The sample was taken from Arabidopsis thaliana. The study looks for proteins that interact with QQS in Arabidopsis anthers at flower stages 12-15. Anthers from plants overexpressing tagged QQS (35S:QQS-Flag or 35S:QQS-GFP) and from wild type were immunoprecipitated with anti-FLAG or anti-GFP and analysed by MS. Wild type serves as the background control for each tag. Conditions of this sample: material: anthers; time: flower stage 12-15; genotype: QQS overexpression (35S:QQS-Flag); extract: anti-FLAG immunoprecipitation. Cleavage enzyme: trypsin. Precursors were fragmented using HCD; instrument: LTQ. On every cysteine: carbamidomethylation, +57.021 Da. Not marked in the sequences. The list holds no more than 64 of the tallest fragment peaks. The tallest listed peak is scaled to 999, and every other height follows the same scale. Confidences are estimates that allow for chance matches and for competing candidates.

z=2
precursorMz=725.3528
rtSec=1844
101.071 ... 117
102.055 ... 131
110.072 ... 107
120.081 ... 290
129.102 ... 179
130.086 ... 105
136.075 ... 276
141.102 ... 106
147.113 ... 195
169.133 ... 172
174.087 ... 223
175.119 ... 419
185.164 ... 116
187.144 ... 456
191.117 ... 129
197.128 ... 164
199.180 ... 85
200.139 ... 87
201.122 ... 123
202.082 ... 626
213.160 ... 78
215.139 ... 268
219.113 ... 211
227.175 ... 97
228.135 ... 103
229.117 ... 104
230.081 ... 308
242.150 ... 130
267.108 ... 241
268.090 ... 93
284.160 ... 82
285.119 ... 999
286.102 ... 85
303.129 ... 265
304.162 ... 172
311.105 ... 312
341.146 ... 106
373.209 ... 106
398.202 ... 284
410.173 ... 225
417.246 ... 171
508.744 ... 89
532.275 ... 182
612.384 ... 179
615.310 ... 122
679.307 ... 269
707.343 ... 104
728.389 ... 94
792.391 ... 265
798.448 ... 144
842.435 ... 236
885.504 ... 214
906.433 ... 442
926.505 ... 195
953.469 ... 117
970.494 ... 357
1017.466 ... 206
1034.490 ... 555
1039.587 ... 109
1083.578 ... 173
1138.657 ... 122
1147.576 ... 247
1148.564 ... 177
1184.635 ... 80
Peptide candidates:
1. NSTIQNLM[Oxidation]DIER, 0.99
Elemental formula: C58H100N18O23S | Error: -1.3 ppm | Share of listed intensity explained: 62% | Bond coverage: 10 of 11 | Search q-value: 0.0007 | Measured neutral mass: 1448.691 Da
Annotated peaks: 101.071 is imm Q | 102.055 is imm E | 174.087 is a2 | 175.119 is y1 | 187.144 is TI-CO internal | 197.128 is TI-H2O internal | 200.139 is NL-CO internal | 201.122 is DI-CO internal | 202.082 is b2 | 215.139 is TI internal | 228.135 is NL internal | 229.117 is DI internal | 242.150 is IQ internal | 285.119 is b3-H2O | 286.102 is b3-NH3 | 303.129 is b3 | 304.162 is y2 | 398.202 is b4-H2O | 417.246 is y3 | 508.744 is y8-H2O++ | 532.275 is y4 | 615.310 is y5-CH4SO | 679.307 is y5 | 728.389 is y6-CH4SO | 792.391 is y6 | 842.435 is y7-CH4SO | 906.433 is y7 | 970.494 is y8-CH4SO | 1017.466 is y8-NH3 | 1034.490 is y8 | 1083.578 is y9-CH4SO | 1147.576 is y9